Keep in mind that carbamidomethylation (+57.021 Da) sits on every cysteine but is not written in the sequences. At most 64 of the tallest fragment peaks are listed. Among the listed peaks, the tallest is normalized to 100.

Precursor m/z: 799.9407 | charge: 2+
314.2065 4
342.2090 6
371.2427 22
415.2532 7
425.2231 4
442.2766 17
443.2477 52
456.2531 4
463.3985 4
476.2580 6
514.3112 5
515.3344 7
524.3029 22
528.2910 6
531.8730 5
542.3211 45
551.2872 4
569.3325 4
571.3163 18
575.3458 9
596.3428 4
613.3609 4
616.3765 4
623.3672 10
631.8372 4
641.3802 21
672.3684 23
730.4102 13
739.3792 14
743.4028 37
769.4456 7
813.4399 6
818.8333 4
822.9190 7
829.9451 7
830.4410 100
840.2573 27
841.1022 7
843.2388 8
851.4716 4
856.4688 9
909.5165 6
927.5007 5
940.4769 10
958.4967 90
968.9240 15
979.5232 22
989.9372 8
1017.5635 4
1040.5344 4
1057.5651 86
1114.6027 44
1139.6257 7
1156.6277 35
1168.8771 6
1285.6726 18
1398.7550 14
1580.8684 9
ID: SILEVVQSATEAPVR (high)
Modified residues: none
Chemical formula: C69H119N19O24
Error: -0.4 ppm
From protein: Superoxide dismutase (P43SY_007934, A0AAD5QAV2)
Location: 55-69
Neutral mass: 1597.867 Da
Order not fixed by the main ion series: S1-I2, P13-R15
Annotation: b3 314.2065; y3 371.2427; a4 415.2532; y4 442.2766; b4 443.2477; b5-18 524.3029; b5 542.3211; y5 571.3163; b6-18 623.3672; b6 641.3802; y6 672.3684; y7 743.4028; b7 769.4456; y8 830.4410; b8 856.4688; b9-18 909.5165; b9 927.5007; y9-18 940.4769; y9 958.4967; y10-17 1040.5344; y10 1057.5651; y11-17 1139.6257; y11 1156.6277; y12 1285.6726; y13 1398.7550

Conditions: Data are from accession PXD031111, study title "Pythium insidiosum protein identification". The analysed material came from Pythium sp. PV So7. The sample: strain: Pi-S; material: cell-free culture filtrate; medium: Sabouraud dextrose broth; time: 7 days; treatment: 25 °C (ambient temperature). Digestion of the proteins employed trypsin. Mass spectrometer: Bruker Daltonics micrOTOF series.